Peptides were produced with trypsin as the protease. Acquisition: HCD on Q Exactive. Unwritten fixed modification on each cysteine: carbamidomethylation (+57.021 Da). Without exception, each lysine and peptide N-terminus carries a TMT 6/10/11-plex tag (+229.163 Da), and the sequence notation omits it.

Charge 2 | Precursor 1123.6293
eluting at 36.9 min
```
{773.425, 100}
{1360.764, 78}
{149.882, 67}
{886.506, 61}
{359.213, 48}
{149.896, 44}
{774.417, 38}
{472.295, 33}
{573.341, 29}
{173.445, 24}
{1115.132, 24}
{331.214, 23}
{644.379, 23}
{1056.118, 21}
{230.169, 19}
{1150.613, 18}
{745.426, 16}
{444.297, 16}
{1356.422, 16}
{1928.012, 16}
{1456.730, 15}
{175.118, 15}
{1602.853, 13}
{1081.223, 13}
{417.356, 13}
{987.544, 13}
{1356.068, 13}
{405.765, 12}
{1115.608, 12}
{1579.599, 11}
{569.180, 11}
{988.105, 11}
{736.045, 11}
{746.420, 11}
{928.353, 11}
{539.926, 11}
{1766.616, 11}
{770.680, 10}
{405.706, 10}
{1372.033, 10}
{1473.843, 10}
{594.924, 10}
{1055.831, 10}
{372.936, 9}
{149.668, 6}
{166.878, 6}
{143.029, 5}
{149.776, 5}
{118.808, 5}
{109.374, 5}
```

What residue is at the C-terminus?
The residue is arginine (R).

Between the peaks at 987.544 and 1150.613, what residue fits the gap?
A difference of 163.069 is observed; it matches tyrosine (Y), residue mass 163.063.

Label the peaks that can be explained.
175.118 [y1] | 987.544 [y9] | 1150.613 [y10] | 1360.764 [y12] | 1473.843 [y13] | 1602.853 [y14] | 359.213 [b1] | 472.295 [b2] | 573.341 [b3] | 644.379 [b4] | 773.425 [b5] | 886.506 [b6] | 331.214 [a1] | 444.297 [a2] | 745.426 [a5] | 1115.132 [p-NH3²⁺] | 230.169 [intact tag]

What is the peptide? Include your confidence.
EITAELPIYLANSLNSLR, confident

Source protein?
Threonine synthase 1, chloroplastic (TS1, Q9S7B5), residues 290 to 307; the same sequence is also encoded elsewhere (other genes: 1).

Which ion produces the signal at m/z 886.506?
The peak at m/z 886.506 is assigned to b6, which represents the first 6 residues (EITAEL), charge 1+.

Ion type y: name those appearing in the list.
y1, y9, y10, y12, y13 and y14.

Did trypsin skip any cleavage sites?
There are none.